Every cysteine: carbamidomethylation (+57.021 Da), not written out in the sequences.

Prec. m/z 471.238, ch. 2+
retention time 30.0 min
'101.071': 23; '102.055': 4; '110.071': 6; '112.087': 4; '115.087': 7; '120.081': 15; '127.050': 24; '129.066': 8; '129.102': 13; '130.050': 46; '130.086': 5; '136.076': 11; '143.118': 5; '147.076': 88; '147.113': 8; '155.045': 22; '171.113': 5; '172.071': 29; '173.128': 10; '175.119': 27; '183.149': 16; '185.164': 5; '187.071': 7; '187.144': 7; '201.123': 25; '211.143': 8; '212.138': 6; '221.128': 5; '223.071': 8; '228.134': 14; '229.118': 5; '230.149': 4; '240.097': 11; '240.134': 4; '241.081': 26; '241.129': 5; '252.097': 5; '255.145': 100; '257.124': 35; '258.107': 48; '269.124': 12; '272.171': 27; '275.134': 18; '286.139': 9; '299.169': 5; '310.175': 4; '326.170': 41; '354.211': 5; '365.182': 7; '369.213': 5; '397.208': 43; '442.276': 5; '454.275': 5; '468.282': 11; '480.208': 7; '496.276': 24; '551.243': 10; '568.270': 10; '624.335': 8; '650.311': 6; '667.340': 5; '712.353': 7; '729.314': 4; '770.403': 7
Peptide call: GNPLDAVQQ (0.98)
PTMs: none
Formula: C39H64N12O15
Intensity explained: 53%
Bonds covered: 5 of 8
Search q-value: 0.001
Protein: Streptavidin (P22629)
Position in protein: 175-183
Taxon: Streptomyces avidinii
Cleavage: one end was not made by the enzyme
Residues the ladder does not order: G1-N2, L4-A6
Ion assignments: y1 147.076; y2 275.134; y7 770.403; b2 172.071; b3 269.124; b6 568.270; b7 667.340; y1-H2O 129.066; y1-NH3 130.050; y2-H2O 257.124; y2-NH3 258.107; b2-NH3 155.045; b3-NH3 252.097; b4-NH3 365.182; b5-NH3 480.208; b6-NH3 551.243; b7-NH3 650.311; a3 241.129; internal DAV 286.139; internal AVQ 299.169; internal PLD 326.170; internal PLDA 397.208; internal PLDAV 496.276; internal PLDAVQ 624.335; imm Q 101.071

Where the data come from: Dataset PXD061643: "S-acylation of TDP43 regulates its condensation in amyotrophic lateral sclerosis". In terms of species, the sample is from Homo sapiens. Sample details: strain: SH-SY5Y; material: cells; genotype: TurboID-TDP43 C244A mutant; extract: streptavidin pull-down. Enzyme used for proteolysis: trypsin. These are HCD spectra acquired on Q Exactive.